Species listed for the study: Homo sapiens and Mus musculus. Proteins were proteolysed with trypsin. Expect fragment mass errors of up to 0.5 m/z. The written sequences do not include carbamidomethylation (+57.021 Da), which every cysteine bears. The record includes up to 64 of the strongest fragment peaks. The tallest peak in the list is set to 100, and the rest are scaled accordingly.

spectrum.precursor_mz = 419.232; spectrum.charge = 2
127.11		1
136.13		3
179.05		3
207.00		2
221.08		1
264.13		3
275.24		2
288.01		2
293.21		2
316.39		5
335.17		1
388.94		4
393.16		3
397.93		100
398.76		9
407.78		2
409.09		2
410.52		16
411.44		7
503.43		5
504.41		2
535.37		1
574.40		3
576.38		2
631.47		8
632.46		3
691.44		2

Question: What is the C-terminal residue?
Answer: K, that is, lysine.

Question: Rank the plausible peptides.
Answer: (carb)-YGASLRK
ID confidence: high, 85%

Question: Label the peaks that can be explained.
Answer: 136.13 -> imm(Y), 179.05 -> a1, 264.13 -> b2, 316.39 -> y6^2, 335.17 -> b3, 410.52 -> parent-H2O^2, 503.43 -> y4, 504.41 -> y4+i, 535.37 -> b5, 574.40 -> y5, 631.47 -> y6, 632.46 -> y6+i, 691.44 -> b6

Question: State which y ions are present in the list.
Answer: y4, y5 and y6.

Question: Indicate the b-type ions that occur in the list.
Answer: b2, b3, b5 and b6.